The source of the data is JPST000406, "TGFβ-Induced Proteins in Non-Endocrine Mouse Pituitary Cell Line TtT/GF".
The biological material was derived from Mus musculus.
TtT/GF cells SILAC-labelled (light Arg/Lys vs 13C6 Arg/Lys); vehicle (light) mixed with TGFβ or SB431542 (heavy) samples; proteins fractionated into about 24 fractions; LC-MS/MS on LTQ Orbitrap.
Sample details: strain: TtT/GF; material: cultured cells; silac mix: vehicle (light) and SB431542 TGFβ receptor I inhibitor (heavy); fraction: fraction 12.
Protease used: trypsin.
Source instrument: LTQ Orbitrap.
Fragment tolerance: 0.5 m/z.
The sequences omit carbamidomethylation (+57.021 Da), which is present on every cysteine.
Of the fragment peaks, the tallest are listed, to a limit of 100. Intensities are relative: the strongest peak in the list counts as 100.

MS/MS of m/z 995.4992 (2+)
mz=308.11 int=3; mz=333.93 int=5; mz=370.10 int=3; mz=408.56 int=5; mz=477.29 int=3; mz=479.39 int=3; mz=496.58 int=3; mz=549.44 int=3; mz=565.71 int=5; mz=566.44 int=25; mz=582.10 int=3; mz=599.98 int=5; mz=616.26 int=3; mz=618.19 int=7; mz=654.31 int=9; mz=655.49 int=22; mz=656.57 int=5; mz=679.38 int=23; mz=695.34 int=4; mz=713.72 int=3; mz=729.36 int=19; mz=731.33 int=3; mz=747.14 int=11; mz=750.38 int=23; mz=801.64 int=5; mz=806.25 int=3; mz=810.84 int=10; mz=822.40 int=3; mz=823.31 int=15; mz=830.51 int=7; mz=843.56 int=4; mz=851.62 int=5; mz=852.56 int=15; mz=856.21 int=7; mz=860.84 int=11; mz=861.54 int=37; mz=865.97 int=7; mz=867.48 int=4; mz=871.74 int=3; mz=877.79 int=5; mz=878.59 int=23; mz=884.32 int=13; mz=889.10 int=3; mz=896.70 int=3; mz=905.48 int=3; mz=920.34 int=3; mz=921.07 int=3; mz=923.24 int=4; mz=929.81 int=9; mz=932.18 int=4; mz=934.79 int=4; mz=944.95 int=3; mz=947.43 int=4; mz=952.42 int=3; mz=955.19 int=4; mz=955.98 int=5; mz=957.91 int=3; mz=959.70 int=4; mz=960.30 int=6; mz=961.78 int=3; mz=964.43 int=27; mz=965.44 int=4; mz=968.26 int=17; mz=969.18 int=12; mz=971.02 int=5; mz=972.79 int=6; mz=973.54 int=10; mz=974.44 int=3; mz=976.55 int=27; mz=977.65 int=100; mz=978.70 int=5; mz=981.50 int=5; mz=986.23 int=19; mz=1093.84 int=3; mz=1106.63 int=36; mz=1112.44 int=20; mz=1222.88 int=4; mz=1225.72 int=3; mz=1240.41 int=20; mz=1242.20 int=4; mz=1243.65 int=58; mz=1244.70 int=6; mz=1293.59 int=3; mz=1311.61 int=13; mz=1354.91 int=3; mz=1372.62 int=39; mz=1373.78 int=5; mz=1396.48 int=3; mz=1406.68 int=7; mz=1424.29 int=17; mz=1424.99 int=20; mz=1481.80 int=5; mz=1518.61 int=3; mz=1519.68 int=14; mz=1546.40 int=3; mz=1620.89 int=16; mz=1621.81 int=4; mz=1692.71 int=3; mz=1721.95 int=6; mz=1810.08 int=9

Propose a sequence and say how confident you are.
#1 MHTTFEHDIQALGTQVR[+6.0201] [99%]

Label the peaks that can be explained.
1243.65 -> y11+; 1372.62 -> y12+; 861.54 -> y15++; 1106.63 -> y10+; 566.44 -> y5+; 679.38 -> y6+; 750.38 -> y7+; 878.59 -> y8+; 1112.44 -> b9+; 1240.41 -> b10+; 729.36 -> b6-H2O+; 986.23 -> precursor-H2O++; 1620.89 -> y14+; 852.56 -> y15-H2O++; 1519.68 -> y13+; 884.32 -> b7+; 1311.61 -> b11+; 747.14 -> b6+; 973.54 -> y9-H2O+; 810.84 -> y14++; 929.81 -> y16++; 618.19 -> b5+; 1406.68 -> b12-H2O+; 1721.95 -> y15+; 1244.70 -> y11+ isotope; 1481.80 -> b13+; 1373.78 -> y12+ isotope; 1621.81 -> y14+ isotope; 1293.59 -> b11-H2O+; 1692.71 -> b15-H2O+; 370.10 -> b3+; 1225.72 -> y11-H2O+

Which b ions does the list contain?
b3, b5, b6, b7, b9, b10, b11 and b13.

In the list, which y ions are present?
y5, y6, y7, y8, y10, y11, y12, y13, y14, y15 and y16.

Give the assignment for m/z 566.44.
m/z 566.44 is identified as y5+, representing the last 5 residues (GTQVR), charge 1+.